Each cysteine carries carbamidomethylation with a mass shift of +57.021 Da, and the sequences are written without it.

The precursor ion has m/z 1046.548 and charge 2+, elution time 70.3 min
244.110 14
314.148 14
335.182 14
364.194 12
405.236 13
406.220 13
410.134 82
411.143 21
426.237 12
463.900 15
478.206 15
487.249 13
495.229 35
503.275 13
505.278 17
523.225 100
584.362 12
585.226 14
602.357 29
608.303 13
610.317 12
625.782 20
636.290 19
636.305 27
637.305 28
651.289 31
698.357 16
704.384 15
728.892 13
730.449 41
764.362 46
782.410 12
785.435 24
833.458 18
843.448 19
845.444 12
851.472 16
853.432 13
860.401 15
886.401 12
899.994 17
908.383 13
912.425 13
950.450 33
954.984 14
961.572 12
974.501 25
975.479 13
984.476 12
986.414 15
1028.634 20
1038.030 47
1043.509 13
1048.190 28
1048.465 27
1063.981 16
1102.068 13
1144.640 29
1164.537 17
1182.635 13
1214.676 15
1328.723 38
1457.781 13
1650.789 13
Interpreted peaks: 503.275 is y4, 602.357 is y5 +V, 730.449 is y6 +K, 1214.676 is y11, 1328.723 is y12 +N, 728.892 is y13²⁺ +Q, 785.435 is y14²⁺ +I, 410.134 is b3 +YMD, 523.225 is b4 +I, 636.305 is b5 +I, 764.362 is b6 +Q, 833.458 is y15-NH3²⁺, 860.401 is b7-H2O, 495.229 is a4, 1038.030 is precursor-NH3²⁺, 314.148 is internal QNA
Candidates:
1. YMDIIQNAINADKVVQEK: good
Modified residues: none | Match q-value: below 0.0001 | Order not shown by the fragments: Y1-D3, A8-D12, V15-K18

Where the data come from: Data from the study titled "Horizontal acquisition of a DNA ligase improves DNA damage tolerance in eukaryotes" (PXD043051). The sample comes from Adineta vaga. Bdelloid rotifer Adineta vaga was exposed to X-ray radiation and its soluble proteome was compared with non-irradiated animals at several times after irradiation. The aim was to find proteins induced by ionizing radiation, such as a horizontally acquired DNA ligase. The sample: material: whole animal soluble protein extract. Protease used: trypsin. The spectra were recorded on timsTOF Pro.